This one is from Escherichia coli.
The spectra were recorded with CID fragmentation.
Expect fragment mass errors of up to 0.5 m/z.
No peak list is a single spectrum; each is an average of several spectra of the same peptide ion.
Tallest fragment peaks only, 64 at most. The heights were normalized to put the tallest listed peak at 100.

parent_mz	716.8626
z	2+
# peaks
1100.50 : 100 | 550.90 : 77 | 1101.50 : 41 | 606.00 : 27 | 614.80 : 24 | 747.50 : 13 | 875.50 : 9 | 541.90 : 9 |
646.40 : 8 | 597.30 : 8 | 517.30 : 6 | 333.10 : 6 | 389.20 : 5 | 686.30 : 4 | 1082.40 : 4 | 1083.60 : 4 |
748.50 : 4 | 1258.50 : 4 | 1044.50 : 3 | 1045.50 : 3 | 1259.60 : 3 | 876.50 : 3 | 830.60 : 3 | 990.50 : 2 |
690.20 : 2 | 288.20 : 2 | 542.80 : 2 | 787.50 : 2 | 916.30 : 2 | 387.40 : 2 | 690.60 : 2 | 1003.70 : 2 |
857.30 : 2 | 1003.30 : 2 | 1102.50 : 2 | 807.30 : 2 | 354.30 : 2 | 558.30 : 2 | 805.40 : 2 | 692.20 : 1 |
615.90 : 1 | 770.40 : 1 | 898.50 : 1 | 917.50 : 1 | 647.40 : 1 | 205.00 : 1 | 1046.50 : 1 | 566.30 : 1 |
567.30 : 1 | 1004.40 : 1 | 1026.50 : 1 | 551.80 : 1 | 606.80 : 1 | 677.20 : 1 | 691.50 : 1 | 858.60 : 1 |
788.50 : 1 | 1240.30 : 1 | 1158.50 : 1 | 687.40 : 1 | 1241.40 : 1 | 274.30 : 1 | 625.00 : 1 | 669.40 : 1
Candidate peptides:
1. GFQPQQTEQTLR, 99%
PTMs: none
Bond coverage: 9 of 11
Protein: Thioesterase 1/protease 1/lysophospholipase L1 (tesA, P0ADA1)
Protein positions: 104-115
Order taken from the database: G1-F2, P4-Q5
Peaks accounted for: 288.20 is y2; 333.10 is b3; 389.20 is y3; 517.30 is y4; 541.90 is y9-H2O^2; 550.90 is y9^2; 606.00 is y10-H2O^2; 614.80 is y10^2; 646.40 is y5; 647.40 is y5+i; 686.30 is b6; 687.40 is b6+i; 747.50 is y6; 748.50 is y6+i; 787.50 is b7; 788.50 is b7+i; 875.50 is y7; 876.50 is y7+i; 916.30 is b8; 1044.50 is b9; 1082.40 is y9-H2O; 1100.50 is y9; 1101.50 is y9+i; 1258.50 is b11; 1259.60 is b11+i